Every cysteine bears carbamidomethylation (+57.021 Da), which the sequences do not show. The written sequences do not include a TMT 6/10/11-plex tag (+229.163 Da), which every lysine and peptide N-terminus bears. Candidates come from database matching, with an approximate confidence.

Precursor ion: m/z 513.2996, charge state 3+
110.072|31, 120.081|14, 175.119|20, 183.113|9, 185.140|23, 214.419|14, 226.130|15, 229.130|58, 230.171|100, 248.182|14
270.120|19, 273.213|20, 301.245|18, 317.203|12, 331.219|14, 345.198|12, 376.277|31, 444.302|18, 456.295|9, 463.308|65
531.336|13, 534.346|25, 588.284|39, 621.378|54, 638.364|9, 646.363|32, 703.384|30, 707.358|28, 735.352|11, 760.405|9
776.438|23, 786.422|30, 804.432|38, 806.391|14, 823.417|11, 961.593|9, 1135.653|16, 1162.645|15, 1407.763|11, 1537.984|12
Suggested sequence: TISDGTISASK
Match confidence: 0.99
Molecular formula: C60[13C]8H118N14[15N]2O23 | Error: +0.3 ppm | Backbone bonds with an ion: 10 of 10 | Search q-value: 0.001 | From protein: Formin-binding protein 1-like (FNBP1L, Q5T0N5) | Location: 293-303 | Measured neutral mass: 1536.877 Da | Residues whose order the peaks leave open: none
Annotation: 230.171 -> cleaved tag; 463.308 -> y2; 621.378 -> y4; 804.432 -> b6; 646.363 -> b4; 376.277 -> y1; 703.384 -> b5; 786.422 -> b6-H2O; 534.346 -> y3; 776.438 -> a6; 444.302 -> b2; 331.219 -> b1; 531.336 -> b3

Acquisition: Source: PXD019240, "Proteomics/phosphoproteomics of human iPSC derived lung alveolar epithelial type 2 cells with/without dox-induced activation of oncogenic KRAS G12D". Species sampled: Homo sapiens. Conditions of this sample: strain: iPSC line with NKX2-1 GFP and SFTPC tdTomato reporters; material: iPSC-derived alveolar epithelial type 2 cells; genotype: doxycycline-inducible KRAS G12D in AAVS1; extract: whole proteome; tmt mix: doxycycline vs vehicle. The peptides come from proteins digested with trypsin. Data were collected on Q Exactive HF-X. Where isotope peaks gave a fragment's charge, it was converted to its singly charged m/z.